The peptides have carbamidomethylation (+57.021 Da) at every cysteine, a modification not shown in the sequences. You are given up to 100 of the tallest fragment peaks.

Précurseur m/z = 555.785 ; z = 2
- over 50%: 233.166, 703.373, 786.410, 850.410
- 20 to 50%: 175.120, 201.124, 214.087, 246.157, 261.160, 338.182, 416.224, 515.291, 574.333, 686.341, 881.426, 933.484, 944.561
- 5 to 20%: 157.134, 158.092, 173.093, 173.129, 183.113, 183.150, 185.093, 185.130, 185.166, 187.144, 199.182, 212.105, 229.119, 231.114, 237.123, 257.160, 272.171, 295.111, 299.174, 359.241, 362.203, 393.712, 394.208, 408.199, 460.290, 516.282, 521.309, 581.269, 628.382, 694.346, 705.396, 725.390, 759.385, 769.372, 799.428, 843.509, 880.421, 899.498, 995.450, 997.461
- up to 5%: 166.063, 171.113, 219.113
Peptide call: LFM(ox)ENTLAR - 99%
Calculated monoisotopic mass: 1109.5539 Da | Matched intensity: 55% | Backbone bonds with an ion: 7 of 8 | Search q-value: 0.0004
Assignments: 157.134 is internal LA-CO, 158.092 is y1-NH3, 175.120 is y1, 185.130 is internal LA, 233.166 is a2, 246.157 is y2, 261.160 is b2, 295.111 is internal FM(ox), 359.241 is y3, 408.199 is b3, 460.290 is y4, 574.333 is y5, 686.341 is y6-NH3, 703.373 is y6, 786.410 is y7-CH4SO, 850.410 is y7, 933.484 is y8-CH4SO

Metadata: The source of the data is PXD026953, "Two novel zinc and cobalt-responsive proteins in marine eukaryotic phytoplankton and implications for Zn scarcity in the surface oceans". The sample: organism: Thalassiosira pseudonana; strain: CCMP1335; material: whole cells; treatment: cobalt added (no zinc); time: log phase; medium: EDTA-buffered trace metal seawater medium. Cleavage enzyme: trypsin. Recorded on Q Exactive.